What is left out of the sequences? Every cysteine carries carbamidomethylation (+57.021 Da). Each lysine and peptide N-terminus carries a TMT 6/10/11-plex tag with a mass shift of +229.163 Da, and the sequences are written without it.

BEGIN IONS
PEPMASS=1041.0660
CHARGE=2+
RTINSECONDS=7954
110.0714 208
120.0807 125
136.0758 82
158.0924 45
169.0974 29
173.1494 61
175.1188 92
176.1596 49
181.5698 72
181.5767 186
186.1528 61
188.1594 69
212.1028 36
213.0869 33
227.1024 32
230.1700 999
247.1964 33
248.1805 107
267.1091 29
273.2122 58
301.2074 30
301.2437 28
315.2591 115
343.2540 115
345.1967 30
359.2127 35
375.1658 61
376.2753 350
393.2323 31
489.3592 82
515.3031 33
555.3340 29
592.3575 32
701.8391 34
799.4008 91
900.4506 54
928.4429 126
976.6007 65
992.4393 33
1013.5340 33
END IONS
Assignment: LM[+15.9949]EEDELPSW[+3.9949]IIK
Chance of being right: 35%
Runners-up: none
Precursor neutral mass: 2080.117 Da
Annotated peaks:
376.2753 → y1
489.3592 → y2
976.6007 → y6
343.2540 → b1
992.4393 → b6
555.3340 → b3-CH4SO
799.4008 → b5-CH4SO
928.4429 → b6-CH4SO
315.2591 → a1
230.1700 → whole tag

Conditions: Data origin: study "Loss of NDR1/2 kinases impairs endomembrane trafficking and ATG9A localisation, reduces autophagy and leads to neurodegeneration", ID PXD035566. Origin (species): Mus musculus. Proteins were proteolysed with trypsin. MS instrument: Orbitrap Eclipse | fragmentation: HCD.